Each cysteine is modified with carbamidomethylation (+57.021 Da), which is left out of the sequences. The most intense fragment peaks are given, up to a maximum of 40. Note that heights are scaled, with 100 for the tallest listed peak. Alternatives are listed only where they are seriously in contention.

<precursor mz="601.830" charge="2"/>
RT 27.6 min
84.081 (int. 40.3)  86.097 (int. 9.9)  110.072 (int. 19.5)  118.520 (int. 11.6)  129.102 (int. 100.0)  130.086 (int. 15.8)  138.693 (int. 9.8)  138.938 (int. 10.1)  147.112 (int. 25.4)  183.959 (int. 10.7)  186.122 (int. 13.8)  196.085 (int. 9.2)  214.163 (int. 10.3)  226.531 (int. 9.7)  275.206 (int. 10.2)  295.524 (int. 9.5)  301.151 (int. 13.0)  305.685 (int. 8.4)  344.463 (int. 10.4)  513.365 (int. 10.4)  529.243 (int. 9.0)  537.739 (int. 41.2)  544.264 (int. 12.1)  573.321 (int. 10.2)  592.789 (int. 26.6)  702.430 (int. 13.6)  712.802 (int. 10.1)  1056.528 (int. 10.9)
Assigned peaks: 147.112 is y1; 275.206 is y2; 702.430 is y6; 573.321 is y10 2+; 186.122 is b2; 301.151 is b3; 1056.528 is b10; 129.102 is y1-H2O; 130.086 is y1-NH3; 84.081 is immonium K-NH3; 86.097 is immonium L/I
Proposed peptide: GKDEAWGAIKK
Confidence in the match: 99%
Modified residues: none; Calculated mass: 1201.6455 Da; Bond coverage: 6 of 10; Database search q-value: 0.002; Protein match: Probable GTP-binding protein EngB (engB, A0ABM5LZG4); Residues: 181-191; Protein's organism: Bacillus atrophaeus; Precursor neutral mass: 1201.645 Da

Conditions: The sample was obtained from Bacillus atrophaeus ATCC 9372. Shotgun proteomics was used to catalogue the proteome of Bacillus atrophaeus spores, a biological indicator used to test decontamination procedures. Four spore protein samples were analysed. Sample details: strain: ATCC 9372; material: spores; extract: SDS-PAGE single band, trypsin digest. The sample was digested using trypsin. Instrument for these spectra: Q Exactive HF.